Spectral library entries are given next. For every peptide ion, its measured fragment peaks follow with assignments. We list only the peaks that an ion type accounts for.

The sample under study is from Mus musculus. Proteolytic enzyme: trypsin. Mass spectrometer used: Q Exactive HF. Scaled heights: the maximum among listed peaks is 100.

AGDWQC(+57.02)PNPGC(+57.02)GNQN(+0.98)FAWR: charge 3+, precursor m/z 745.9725
(101.07 17%) "a2"
(120.08 17%) "F immonium"
(129.07 13%) "b2"
(133.04 24%) "C(cam) immonium"
(159.09 100%) "W immonium"
(175.12 46%) "y1"
(212.10 41%) "int(PN)"
(244.09 22%) "b3"
(258.09 15%) "int(C(+57.02)P)"
(315.14 20%) "int(WQ)"
(361.20 26%) "y2"
(372.13 28%) "int(C(+57.02)PN)"
(402.18 25%) "a4"
(430.17 25%) "b4"
(432.24 35%) "y3"
(486.18 15%) "int(PGC(+57.02)GN)"
(558.23 24%) "b5"
(579.30 93%) "y4"
(645.77 20%) "y11-NH3(2+)"
(654.28 92%) "y11(2+)"
(694.33 61%) "y5"
(718.26 30%) "b6"
(759.83 12%) "y13(2+)"
(760.33 14%) "y13(2+) 13C"
(822.39 23%) "y6"
(929.35 20%) "b8"
(936.43 19%) "y7"
(993.45 37%) "y8"
(1153.49 15%) "y9"
(1210.50 18%) "y10"
(1307.56 28%) "y11"
Posterior probability: 0.99

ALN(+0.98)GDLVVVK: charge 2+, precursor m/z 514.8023
(129.10 7%) "y1-H2O"
(130.09 4%) "y1-NH3"
(147.11 12%) "y1"
(157.13 100%) "a2"
(171.15 2%) "int(VV-CO)"
(185.13 26%) "b2"
(199.14 2%) "int(VV)"
(201.12 3%) "int(LN(+0.98)-CO)"
(228.17 3%) "y2-H2O"
(229.12 4%) "int(LN(+0.98))"
(246.18 8%) "y2"
(286.14 3%) "int(LN(+0.98)G)"
(288.08 4%) "int(N(+0.98)GD)"
(300.16 3%) "b3"
(345.25 15%) "y3"
(385.21 5%) "int(GDLV)"
(401.17 12%) "int(LN(+0.98)GD)"
(426.31 3%) "y4-H2O"
(444.32 4%) "y4"
(557.40 7%) "y5"
(672.43 4%) "y6"
(729.45 14%) "y7"
(844.48 49%) "y8"
Posterior probability: 0.99

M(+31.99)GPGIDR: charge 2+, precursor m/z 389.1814
(112.09 2%) "R-NH3 immonium"
(127.09 13%) "int(GP-CO)"
(136.04 28%) "a1"
(155.08 13%) "int(GP)"
(158.09 2%) "y1-NH3"
(175.12 38%) "y1"
(193.06 50%) "a2"
(212.10 2%) "int(GPG)"
(221.06 26%) "b2"
(268.17 2%) "int(PGI)"
(273.12 4%) "y2-NH3"
(279.16 100%) "y5(2+)"
(290.15 20%) "y2"
(307.67 8%) "y6(2+)"
(318.11 1%) "b3"
(347.14 4%) "a4"
(375.13 4%) "b4"
(383.19 4%) "int(PGID)"
(403.23 12%) "y3"
(460.25 74%) "y4"
(539.29 1%) "y5-H2O"
(540.28 3%) "y5-NH3"
(557.30 54%) "y5"
(614.33 12%) "y6"
Posterior probability: 0.90

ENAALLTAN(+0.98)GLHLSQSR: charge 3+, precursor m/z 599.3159
(102.06 16%) "a1"
(110.07 26%) "H immonium"
(171.11 26%) "int(GL)"
(187.14 16%) "int(LT-CO)"
(197.13 21%) "int(LT-H2O)"
(199.18 24%) "int(LL-CO)"
(215.14 17%) "int(LT)"
(226.08 48%) "b2-H2O"
(227.17 22%) "int(LL)"
(244.09 40%) "b2"
(297.12 100%) "b3-H2O"
(315.13 35%) "b3"
(364.19 32%) "y6(2+)"
(368.16 61%) "b4-H2O"
(449.25 34%) "y8(2+)"
(477.24 46%) "y4"
(506.76 64%) "y9(2+)"
(542.28 65%) "y10(2+)"
(583.80 17%) "y11-H2O(2+)"
(590.32 45%) "y5"
(592.80 92%) "y11(2+)"
(640.34 17%) "y12-H2O(2+)"
(649.34 65%) "y12(2+)"
(705.89 20%) "y13(2+)"
(727.38 42%) "y6"
(897.49 24%) "y8"
(1012.52 52%) "y9"
(1083.55 30%) "y10"
(1184.60 25%) "y11"
Posterior probability: 0.99